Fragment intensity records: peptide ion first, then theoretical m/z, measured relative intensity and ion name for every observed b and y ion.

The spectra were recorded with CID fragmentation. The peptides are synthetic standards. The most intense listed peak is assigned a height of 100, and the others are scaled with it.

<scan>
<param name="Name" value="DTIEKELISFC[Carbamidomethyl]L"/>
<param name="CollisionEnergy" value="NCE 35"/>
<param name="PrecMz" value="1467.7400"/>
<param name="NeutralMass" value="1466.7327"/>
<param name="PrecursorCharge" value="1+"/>
<mz>439.201 459.209 526.233 587.304 639.317 716.346 752.401 829.430 881.444 942.514 1009.539 1029.546 1138.581 1176.615 1251.665 1336.645 1352.713</mz>
<int>2.0 4.0 2.0 9.0 3.0 23.0 4.0 51.0 4.0 100.0 21.0 25.0 15.0 78.0 6.0 63.0 33.0</int>
<assignment>"y3" "b4" "y4" "b5" "y5" "b6" "y6" "b7" "y7" "b8" "y8" "b9" "y9" "b10" "y10" "b11" "y11"</assignment>
</scan>

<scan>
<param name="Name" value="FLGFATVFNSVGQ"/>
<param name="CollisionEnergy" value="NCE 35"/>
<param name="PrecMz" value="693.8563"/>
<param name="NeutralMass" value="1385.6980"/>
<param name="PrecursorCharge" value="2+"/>
<mz>204.098 303.166 318.181 390.198 465.250 504.241 536.287 637.334 651.310 736.403 750.378 851.426 883.471 922.463 997.514 1069.531 1084.546 1126.553 1183.615 1239.637 1240.636</mz>
<int>5.0 4.0 3.0 11.0 5.0 25.0 15.0 23.0 100.0 56.0 27.0 16.0 26.0 11.0 15.0 2.0 8.0 2.0 47.0 3.0 13.0</int>
<assignment>"y2" "y3" "b3" "y4" "b4" "y5" "b5" "b6" "y6" "b7" "y7" "y8" "b8" "y9" "b9" "y10" "b10" "y11" "b11" "y12" "b12"</assignment>
</scan>

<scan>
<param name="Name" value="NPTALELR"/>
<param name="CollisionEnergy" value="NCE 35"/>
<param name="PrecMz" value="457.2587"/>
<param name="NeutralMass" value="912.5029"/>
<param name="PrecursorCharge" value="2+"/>
<mz>175.119 212.103 265.668 288.203 301.187 313.151 351.711 384.188 400.237 417.246 497.272 530.330 601.367 626.314 702.414 739.398 799.467</mz>
<int>14.0 35.0 2.0 61.0 6.0 15.0 31.0 23.0 100.0 47.0 10.0 84.0 74.0 19.0 43.0 4.0 6.0</int>
<assignment>"y1" "b2" "y4 2+" "y2" "y5 2+" "b3" "y6 2+" "b4" "y7 2+" "y3" "b5" "y4" "y5" "b6" "y6" "b7" "y7"</assignment>
</scan>

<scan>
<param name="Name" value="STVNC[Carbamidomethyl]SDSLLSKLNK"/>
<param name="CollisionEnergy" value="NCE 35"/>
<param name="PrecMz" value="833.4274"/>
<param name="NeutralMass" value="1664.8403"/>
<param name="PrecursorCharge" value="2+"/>
<mz>261.156 374.240 402.198 502.335 509.301 552.817 562.229 589.367 632.832 646.811 649.261 689.853 702.451 703.353 739.388 760.375 764.288 789.911 815.535 851.320 902.567 964.404 1017.594 1077.488 1104.626 1264.657 1292.615 1378.699 1405.699 1519.742</mz>
<int>3.3 8.3 3.3 8.3 1.7 1.7 3.3 15.0 5.0 3.3 3.3 28.3 23.3 6.7 16.7 10.0 10.0 21.7 100.0 3.3 26.7 6.7 10.0 6.7 18.3 10.0 5.0 11.7 10.0 6.7</int>
<assignment>"y2" "y3" "b4" "y4" "y9 2+" "y10 2+" "b5" "y5" "y11 2+" "b12 2+" "b6" "y12 2+" "y6" "b13 2+" "y13 2+" "b14 2+" "b7" "y14 2+" "y7" "b8" "y8" "b9" "y9" "b10" "y10" "y11" "b12" "y12" "b13" "b14"</assignment>
</scan>

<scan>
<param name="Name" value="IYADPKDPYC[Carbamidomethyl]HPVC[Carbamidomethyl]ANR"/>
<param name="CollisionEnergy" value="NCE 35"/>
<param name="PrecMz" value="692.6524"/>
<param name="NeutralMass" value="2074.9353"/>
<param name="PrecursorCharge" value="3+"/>
<mz>277.155 348.192 358.679 427.208 463.219 507.224 520.230 588.755 612.274 619.298 637.282 680.803 716.351 778.864 803.393 807.369 853.410 864.883 900.446 951.419 981.933 1013.440 1063.510 1223.540 1273.557 1360.599</mz>
<int>5.0 1.0 3.0 2.0 8.0 4.0 4.0 1.0 2.0 4.0 100.0 5.0 26.0 1.0 42.0 61.0 4.0 3.0 12.0 3.0 3.0 2.0 1.0 3.0 2.0 1.0</int>
<assignment>"b2" "b3" "y6 2+" "y7 2+" "b4" "y8 2+" "y4" "y9 2+" "b10 2+" "y5" "y10 2+" "b11 2+" "y6" "b13 2+" "b7" "y13 2+" "y7" "y14 2+" "b8" "b16 2+" "y16 2+" "y8" "b9" "b10" "y10" "b11"</assignment>
</scan>

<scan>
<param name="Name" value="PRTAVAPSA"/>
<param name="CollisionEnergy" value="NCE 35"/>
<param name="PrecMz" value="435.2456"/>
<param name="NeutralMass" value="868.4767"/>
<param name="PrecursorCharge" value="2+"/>
<mz>177.087 254.161 274.140 345.177 347.206 390.722 426.246 525.314 596.352 616.330</mz>
<int>2.0 2.0 68.0 21.0 19.0 36.0 57.0 26.0 100.0 2.0</int>
<assignment>"y2" "b2" "y3" "y4" "b7 2+" "b8 2+" "b4" "b5" "b6" "y7"</assignment>
</scan>

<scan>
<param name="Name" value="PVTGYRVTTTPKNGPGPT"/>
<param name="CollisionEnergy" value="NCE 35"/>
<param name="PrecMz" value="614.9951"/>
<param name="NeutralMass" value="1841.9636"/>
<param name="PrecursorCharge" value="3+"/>
<mz>197.128 217.118 371.193 384.206 428.214 437.743 538.790 585.312 587.317 736.896 744.894 767.405 773.430 785.423 813.934 823.928 862.460 868.452 873.463 874.478 969.500 1076.573</mz>
<int>2.0 1.0 1.0 3.0 1.0 1.0 2.0 2.0 1.0 2.0 3.0 10.0 10.0 1.0 6.0 100.0 3.0 1.0 9.0 2.0 1.0 2.0</int>
<assignment>"b2" "y2" "y4" "y8 2+" "y5" "b8 2+" "b10 2+" "y12 2+" "b11 2+" "b14 2+" "y14 2+" "y8" "b7" "b15 2+" "b16 2+" "y16 2+" "b17 2+" "y9" "y17 2+" "b8" "y10" "b10"</assignment>
</scan>